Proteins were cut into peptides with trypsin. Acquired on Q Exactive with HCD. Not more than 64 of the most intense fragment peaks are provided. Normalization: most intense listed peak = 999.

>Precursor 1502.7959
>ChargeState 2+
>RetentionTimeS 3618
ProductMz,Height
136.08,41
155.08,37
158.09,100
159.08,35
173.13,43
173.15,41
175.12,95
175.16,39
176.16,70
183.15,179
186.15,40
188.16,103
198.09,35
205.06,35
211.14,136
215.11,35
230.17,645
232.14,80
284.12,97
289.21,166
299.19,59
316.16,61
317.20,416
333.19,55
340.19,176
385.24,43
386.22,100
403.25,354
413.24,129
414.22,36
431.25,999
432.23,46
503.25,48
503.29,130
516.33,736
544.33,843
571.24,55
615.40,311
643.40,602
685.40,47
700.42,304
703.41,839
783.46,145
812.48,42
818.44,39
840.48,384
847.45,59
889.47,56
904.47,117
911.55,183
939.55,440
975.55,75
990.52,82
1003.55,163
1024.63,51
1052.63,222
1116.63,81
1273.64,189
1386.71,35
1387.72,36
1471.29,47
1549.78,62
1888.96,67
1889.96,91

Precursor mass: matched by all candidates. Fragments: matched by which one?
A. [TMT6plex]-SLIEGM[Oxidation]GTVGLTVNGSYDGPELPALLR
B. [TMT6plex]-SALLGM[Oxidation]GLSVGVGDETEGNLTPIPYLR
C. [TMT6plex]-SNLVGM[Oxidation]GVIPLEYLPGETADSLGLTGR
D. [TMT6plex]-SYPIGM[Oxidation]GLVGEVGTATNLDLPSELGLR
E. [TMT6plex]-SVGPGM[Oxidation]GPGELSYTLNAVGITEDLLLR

The answer is C.

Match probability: 99%
Labelled peaks: 431.25 b2 | 544.33 b3 | 703.41 y7 | 516.33 a3 | 230.17 whole tag | 643.40 b4 | 939.55 b8-CH4SO | 317.20 b1 | 840.48 b7-CH4SO | 403.25 a2 | 615.40 a4 | 700.42 b5 | 1052.63 b9-CH4SO | 1273.64 y13 | 183.15 internal IP-CO | 340.19 internal PLE | 289.21 a1 | 1003.55 b8 | 783.46 b6-CH4SO | 211.14 internal IP | 503.29 y5 | 413.24 b2-H2O | 904.47 b7 | 158.09 y1-NH3 | 284.12 internal PGE | 175.12 y1 | 1889.96 y18+i | 990.52 y10 | 1116.63 b9 | 232.14 y2 | 975.55 a8 | 1888.96 y18 | 1549.78 y15 | 316.16 y3-NH3 | 847.45 b6 | 889.47 y9 | 571.24 internal PGETAD | 333.19 y3 | 503.25 internal PLEY | 685.40 y7-H2O | 136.08 immonium Y | 818.44 y8 | 155.08 internal PG | 414.22 b2-NH3 | 1387.72 y14+i | 215.11 y2-NH3 | 205.06 internal GM[Oxidation] | 159.08 internal TG | 1386.71 y14